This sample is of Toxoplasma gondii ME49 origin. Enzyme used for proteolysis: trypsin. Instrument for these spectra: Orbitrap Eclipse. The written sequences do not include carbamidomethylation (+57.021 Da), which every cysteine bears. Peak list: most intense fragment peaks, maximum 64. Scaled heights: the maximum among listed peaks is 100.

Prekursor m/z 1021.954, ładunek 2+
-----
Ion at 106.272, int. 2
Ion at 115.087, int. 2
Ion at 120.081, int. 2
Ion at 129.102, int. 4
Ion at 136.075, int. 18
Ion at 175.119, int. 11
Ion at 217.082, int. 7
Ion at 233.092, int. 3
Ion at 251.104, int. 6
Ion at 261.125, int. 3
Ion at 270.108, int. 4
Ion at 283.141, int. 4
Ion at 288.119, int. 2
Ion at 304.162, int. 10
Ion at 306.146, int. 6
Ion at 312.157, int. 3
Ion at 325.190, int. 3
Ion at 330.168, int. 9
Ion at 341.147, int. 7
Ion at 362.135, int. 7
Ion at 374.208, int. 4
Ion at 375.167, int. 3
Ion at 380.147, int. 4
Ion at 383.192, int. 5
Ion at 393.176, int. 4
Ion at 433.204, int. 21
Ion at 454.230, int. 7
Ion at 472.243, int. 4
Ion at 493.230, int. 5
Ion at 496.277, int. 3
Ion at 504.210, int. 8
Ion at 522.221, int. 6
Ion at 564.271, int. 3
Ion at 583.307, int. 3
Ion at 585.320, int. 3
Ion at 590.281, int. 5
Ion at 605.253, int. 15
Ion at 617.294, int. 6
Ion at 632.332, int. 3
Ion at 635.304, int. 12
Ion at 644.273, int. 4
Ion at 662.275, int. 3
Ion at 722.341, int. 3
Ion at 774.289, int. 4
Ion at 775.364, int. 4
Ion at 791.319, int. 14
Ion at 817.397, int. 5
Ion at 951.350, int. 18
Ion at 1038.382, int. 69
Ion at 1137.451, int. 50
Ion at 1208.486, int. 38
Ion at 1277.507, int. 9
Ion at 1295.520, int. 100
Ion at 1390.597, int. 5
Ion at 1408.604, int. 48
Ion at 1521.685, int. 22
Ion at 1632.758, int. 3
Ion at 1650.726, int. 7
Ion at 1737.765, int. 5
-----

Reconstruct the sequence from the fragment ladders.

A neutral mass of 2041.893 Da follows from the precursor at m/z 1021.954 with charge 2+.

We read the y series from the C-terminus, starting from water plus a proton (19.018):
y1 175.119: +156.101 = R
y2 304.162: +129.043 = E
y3 433.204: +129.042 = E
y5 605.253: +172.049 = a gap that could be D + G
y? 791.319: +186.066 = a gap that could be W, or A + D, or E + G
y? 951.350: +160.031 = C(+57.02)
y? 1038.382: +87.032 = S
y? 1137.451: +99.069 = V
y? 1208.486: +71.035 = A
y? 1295.520: +87.034 = S
y? 1408.604: +113.084 = L/I
y? 1521.685: +113.081 = L/I
y? 1650.726: +129.041 = E
y? 1737.765: +87.039 = S
What remains between the final y ion and the whole peptide (MH+)? 305.14 = an unassigned stretch

Series: b; read from: N-terminus; start: a proton (1.007):
b? 306.146: +305.139 = an unassigned stretch
b? 393.176: +87.030 = S
b? 522.221: +129.045 = E
b? 635.304: +113.083 = L/I

Together the steps give [305.139 Da]SELLSAVSC[186.066 Da][172.049 Da]EER, with each open stretch written as its mass. I and L are not distinguished.

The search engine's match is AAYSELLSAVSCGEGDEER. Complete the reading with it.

305.139 = AAY (calculated 305.138)
186.066 = GE (calculated 186.064)
172.049 = GD (calculated 172.048)
The peptide's calculated mass is 2041.890 Da.

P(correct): 0.99
Fragment assignments: 175.119 y_1 +R; 304.162 y_2 +E; 433.204 y_3 +E; 605.253 y_5 +GD; 791.319 y_7 +GE; 951.350 y_8 +C; 1038.382 y_9 +S; 1137.451 y_10 +V; 1208.486 y_11 +A; 1295.520 y_12 +S; 1408.604 y_13 +L; 1521.685 y_14 +L; 1650.726 y_15 +E; 1737.765 y_16 +S; 306.146 b_3 +AAY; 393.176 b_4 +S; 522.221 b_5 +E; 635.304 b_6 +L; 774.289 y_7-NH3; 1277.507 y_12-H2O; 1390.597 y_13-H2O; 375.167 b_4-H2O; 504.210 b_5-H2O; 617.294 b_6-H2O; 115.087 a_2; 217.082 internal SE; 233.092 internal YS-H2O; 251.104 internal YS; 312.157 internal SEL-H2O; 330.168 internal SEL; 362.135 internal YSE-H2O; 380.147 internal YSE; 493.230 internal YSEL; 136.075 imm Y